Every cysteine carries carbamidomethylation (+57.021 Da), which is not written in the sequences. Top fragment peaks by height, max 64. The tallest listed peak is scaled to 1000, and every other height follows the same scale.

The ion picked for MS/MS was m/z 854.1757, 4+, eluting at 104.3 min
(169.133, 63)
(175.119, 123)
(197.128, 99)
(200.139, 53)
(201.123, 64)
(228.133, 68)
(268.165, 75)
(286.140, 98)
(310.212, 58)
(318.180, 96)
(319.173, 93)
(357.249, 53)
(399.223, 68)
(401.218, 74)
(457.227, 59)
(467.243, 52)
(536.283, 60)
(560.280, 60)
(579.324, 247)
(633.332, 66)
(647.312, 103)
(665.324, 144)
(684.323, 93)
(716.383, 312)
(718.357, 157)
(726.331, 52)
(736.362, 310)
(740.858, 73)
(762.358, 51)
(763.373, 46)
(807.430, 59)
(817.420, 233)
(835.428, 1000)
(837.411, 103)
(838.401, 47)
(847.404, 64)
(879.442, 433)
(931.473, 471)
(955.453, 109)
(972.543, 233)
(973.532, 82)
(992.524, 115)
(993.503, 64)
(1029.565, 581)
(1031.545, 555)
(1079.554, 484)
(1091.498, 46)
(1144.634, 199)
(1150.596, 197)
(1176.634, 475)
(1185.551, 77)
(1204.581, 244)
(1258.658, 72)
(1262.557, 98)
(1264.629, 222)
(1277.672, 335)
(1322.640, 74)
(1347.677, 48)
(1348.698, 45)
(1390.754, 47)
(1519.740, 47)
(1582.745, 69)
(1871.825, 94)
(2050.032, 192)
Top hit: EIGVHEAVPVLLGDIDSSGNM(ox)NASIYHLFGSR (prob. 99%)
PTMs: oxidation on M21; Theoretical neutral mass: 3412.6722 Da; Mass error: +0.5 ppm; Share of listed intensity explained: 59%; Cleavages seen: 19 of 31; Observed mass: 3412.674 Da; Residues the ladder does not order: E1-V4, P9-V10, L12-I15, D16-S18, N20-M21, L28-F29, G30-S31
Assignments:
(169.133, 63) internal VP-CO
(175.119, 123) y1
(197.128, 99) internal VP
(200.139, 53) ?
(201.123, 64) internal SI
(228.133, 68) ?
(268.165, 75) internal AVP
(286.140, 98) internal LGD
(310.212, 58) internal PVL
(318.180, 96) internal LFG
(319.173, 93) y3
(357.249, 53) ?
(399.223, 68) b4
(401.218, 74) ?
(457.227, 59) ?
(467.243, 52) ?
(536.283, 60) b5
(560.280, 60) ?
(579.324, 247) y5
(633.332, 66) ?
(647.312, 103) b6-H2O
(665.324, 144) b6
(684.323, 93) ?
(716.383, 312) y6
(718.357, 157) b7-H2O
(726.331, 52) ?
(736.362, 310) b7
(740.858, 73) ?
(762.358, 51) ?
(763.373, 46) y13(2+)
(807.430, 59) a8
(817.420, 233) b8-H2O
(835.428, 1000) b8
(837.411, 103) ?
(838.401, 47) ?
(847.404, 64) ?
(879.442, 433) y7
(931.473, 471) ?
(955.453, 109) ?
(972.543, 233) ?
(973.532, 82) ?
(992.524, 115) y8
(993.503, 64) b20-NH3(2+)
(1029.565, 581) ?
(1031.545, 555) b10
(1079.554, 484) y9
(1091.498, 46) ?
(1144.634, 199) b11
(1150.596, 197) y10
(1176.634, 475) ?
(1185.551, 77) ?
(1204.581, 244) ?
(1258.658, 72) ?
(1262.557, 98) ?
(1264.629, 222) y11
(1277.672, 335) ?
(1322.640, 74) ?
(1347.677, 48) y12-CH4SO
(1348.698, 45) ?
(1390.754, 47) ?
(1519.740, 47) ?
(1582.745, 69) y14
(1871.825, 94) y17
(2050.032, 192) ?

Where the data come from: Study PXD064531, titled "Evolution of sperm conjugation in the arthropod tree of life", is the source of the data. Conditions of this sample: organism: Cuerna striata; material: spermatostyles (pooled from several males); extract: SDS-PAGE gel slice, in-gel tryptic digest; fraction: gel slice 3. Digestion of the proteins employed trypsin. Instrument = Orbitrap Fusion Lumos.